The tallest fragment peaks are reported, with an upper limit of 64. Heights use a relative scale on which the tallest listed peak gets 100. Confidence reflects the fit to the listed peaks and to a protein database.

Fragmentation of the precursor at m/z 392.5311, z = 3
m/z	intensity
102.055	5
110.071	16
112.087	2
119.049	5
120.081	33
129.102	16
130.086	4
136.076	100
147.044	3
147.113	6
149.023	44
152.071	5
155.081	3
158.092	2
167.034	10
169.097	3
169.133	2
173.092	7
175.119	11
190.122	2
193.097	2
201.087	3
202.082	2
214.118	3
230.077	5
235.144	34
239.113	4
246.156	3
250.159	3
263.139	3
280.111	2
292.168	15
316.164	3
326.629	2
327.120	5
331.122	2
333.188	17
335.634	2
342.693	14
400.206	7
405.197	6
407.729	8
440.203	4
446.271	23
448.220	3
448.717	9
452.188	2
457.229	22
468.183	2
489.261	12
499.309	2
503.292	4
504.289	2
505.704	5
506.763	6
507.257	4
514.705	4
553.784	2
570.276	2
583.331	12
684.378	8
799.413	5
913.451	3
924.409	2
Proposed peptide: YVNDTHLSAR (prob. 99%)
PTMs: none; Monoisotopic mass: 1174.5731 Da; Error: -1.4 ppm; Bonds covered: 9 of 9; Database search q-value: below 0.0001; Precursor neutral mass: 1174.571 Da
Labelled peaks: y1 175.12, y2 246.16, y3 333.19, y4 446.27, y5 583.33, y5(2+) 292.17, y6 684.38, y6(2+) 342.69, y7 799.41, y7(2+) 400.21, y8 913.45, y8(2+) 457.23, y9(2+) 506.76, b2 263.14, y1-NH3 158.09, y3-NH3 316.16, y8-H2O(2+) 448.22, y8-NH3(2+) 448.72, a2 235.14, ND-CO internal 202.08, VN internal 214.12, ND internal 230.08, TH internal 239.11, NDT internal 331.12, NDTH internal 468.18, imm. H 110.07, imm. R-NH3 112.09, imm. Y 136.08

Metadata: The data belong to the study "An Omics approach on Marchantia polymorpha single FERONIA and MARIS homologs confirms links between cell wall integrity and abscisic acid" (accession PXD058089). Sample from Marchantia polymorpha. Sample details: run type: fraction series; material: thallus with rhizoids; pooled conditions: Tak-1, Tak-2, Mpfer-1, Mpmri-1; extract: strong cation exchange fractionation; fraction: SCX fraction 8. Cleavage enzyme: trypsin. Data were collected with HCD fragmentation on Q Exactive Plus.